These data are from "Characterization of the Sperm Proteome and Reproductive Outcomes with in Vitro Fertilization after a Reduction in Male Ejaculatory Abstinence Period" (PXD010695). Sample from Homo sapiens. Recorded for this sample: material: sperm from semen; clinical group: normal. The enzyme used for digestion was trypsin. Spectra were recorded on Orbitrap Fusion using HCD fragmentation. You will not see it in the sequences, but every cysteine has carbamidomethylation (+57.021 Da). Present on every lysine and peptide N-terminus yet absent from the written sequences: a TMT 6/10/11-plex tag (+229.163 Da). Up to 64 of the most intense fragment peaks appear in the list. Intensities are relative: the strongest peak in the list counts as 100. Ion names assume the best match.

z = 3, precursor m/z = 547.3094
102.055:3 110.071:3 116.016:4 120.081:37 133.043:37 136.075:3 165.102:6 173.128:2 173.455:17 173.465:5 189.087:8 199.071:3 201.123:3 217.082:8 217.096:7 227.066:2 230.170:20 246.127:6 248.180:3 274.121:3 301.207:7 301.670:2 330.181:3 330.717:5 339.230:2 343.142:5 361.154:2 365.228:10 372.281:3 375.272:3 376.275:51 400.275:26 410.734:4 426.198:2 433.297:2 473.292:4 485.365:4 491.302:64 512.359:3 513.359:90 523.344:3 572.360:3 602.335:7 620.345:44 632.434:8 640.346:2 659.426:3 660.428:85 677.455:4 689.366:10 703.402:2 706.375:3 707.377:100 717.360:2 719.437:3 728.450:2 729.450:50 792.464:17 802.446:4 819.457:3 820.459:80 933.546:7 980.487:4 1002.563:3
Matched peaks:
m/z 376.275: y1
m/z 491.302: y2
m/z 620.345: y3
m/z 707.377: y4
m/z 410.734: y5++
m/z 980.487: y6
m/z 301.207: b1
m/z 400.275: b2
m/z 513.359: b3
m/z 660.428: b4
m/z 820.459: b5
m/z 933.546: b6
m/z 473.292: y2-H2O
m/z 602.335: y3-H2O
m/z 301.670: y3-H2O++
m/z 689.366: y4-H2O
m/z 802.446: b5-H2O
m/z 1002.563: b7-H2O
m/z 372.281: a2
m/z 485.365: a3
m/z 632.434: a4
m/z 792.464: a5
m/z 173.128: int LS-CO
m/z 189.087: int SE-CO
m/z 199.071: int SE-H2O
m/z 201.123: int LS
m/z 217.082: int SE
m/z 246.127: int CL-CO
m/z 274.121: int CL
m/z 343.142: int CLS-H2O
m/z 361.154: int CLS
m/z 102.055: imm(E)
m/z 120.081: imm(F)
m/z 133.043: imm(C(cam))
m/z 230.170: tag ion
Peptide call: AVLFCLSEDK 99%
Mods: only the fixed ones; Chemical formula: C68[13C]8H124N14[15N]2O21S; Theoretical neutral mass: 1638.9057 Da; Error: +0.4 ppm; Share of listed intensity explained: 83%; Cleavages seen: 9 of 9; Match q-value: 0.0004; Measured neutral mass: 1638.906 Da; Order not shown by the fragments: none